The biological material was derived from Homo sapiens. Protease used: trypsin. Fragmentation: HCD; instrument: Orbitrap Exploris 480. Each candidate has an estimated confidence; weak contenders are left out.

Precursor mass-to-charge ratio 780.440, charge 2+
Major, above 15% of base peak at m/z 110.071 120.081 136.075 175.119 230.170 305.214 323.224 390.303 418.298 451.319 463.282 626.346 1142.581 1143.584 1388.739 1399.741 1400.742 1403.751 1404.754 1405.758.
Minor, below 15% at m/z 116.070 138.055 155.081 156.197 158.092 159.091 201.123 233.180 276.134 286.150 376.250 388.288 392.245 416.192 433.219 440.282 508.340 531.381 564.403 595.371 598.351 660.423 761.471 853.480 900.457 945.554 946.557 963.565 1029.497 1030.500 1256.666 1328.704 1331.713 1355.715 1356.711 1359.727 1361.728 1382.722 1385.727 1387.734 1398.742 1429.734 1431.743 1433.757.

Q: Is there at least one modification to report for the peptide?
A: Yes. Modification(s): a TMTpro tag on the N-terminus.

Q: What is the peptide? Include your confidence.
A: {"(tmtpro)-ILETTTFFQR": "high"}

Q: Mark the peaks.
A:
immonium F 120.081
y1-NH3 158.092
y1 175.119
y2-NH3 286.150
intact tag 305.214
a1 390.303
b1 418.298
y3-NH3 433.219
b2 531.381
b3 660.423
b4 761.471
y7 900.457
b6-H2O 945.554
b6 963.565
y8 1029.497
y9 1142.581

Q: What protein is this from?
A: UDP-glucose:glycoprotein glucosyltransferase 1 (UGGT1, Q9NYU2), residues 659 to 668.

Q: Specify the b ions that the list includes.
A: b1, b2, b3, b4 and b6.

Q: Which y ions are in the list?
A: y1, y7, y8 and y9.

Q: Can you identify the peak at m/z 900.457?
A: m/z 900.457 is labelled y7, which refers to the last 7 residues (TTTFFQR), charge 1+.